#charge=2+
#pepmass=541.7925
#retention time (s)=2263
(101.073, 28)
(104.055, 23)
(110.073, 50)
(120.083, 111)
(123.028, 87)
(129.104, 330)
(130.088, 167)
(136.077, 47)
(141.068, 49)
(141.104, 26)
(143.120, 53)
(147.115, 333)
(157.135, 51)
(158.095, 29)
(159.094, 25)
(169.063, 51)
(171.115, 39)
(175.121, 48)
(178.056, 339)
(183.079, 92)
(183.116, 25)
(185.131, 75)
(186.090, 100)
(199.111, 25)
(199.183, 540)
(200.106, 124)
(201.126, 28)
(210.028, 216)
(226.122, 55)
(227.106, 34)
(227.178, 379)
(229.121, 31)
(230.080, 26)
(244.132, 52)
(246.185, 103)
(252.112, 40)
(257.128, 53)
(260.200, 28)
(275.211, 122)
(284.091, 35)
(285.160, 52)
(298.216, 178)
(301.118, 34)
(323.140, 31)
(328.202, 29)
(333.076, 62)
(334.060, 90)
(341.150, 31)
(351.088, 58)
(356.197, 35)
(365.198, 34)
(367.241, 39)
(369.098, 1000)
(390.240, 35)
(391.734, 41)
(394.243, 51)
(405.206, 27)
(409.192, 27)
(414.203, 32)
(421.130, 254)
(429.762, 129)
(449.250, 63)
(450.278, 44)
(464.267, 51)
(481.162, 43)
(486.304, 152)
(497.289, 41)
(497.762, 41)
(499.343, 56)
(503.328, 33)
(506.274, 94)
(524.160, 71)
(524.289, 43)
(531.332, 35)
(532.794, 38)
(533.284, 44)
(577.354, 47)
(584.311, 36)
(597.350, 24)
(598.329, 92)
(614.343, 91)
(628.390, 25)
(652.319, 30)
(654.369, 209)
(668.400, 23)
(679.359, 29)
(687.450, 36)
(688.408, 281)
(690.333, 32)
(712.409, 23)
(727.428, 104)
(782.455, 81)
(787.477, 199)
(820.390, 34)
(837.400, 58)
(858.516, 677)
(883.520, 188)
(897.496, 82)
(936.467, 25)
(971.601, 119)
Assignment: ANDKGFGFVK
How sure: firm, 99%
PTMs: none; Molecular formula: C50H75N13O14; Calculated monoisotopic mass: 1081.5556 Da; Error: +13.7 ppm; Cleavages seen: 9 of 9; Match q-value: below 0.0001; Residues the ladder does not order: none
Peak annotations:
120.08,Imm-F
129.10,y1-H2O
130.09,y1-NH3
147.12,y1
158.10,a2
169.06,b2-NH3
186.09,b2
246.19,y2
284.09,b3-NH3
301.12,b3
391.73,y7++
449.25,y8++
450.28,y4
497.76,y9-NH3++
506.27,y9++
533.28,parent-NH3++
597.35,y5
654.37,y6
690.33,b7
837.40,b8
897.50,y8
936.47,b9

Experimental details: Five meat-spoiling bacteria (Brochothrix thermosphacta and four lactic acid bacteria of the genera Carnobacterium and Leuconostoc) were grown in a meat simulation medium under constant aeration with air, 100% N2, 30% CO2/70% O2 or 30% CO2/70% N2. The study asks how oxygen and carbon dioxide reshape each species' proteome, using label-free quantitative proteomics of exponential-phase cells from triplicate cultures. Sample conditions: material: bacterial cells; medium: meat simulation medium; time: exponential growth phase. Protease: trypsin. Fragment spectra were generated by HCD and measured on Q Exactive HF-X.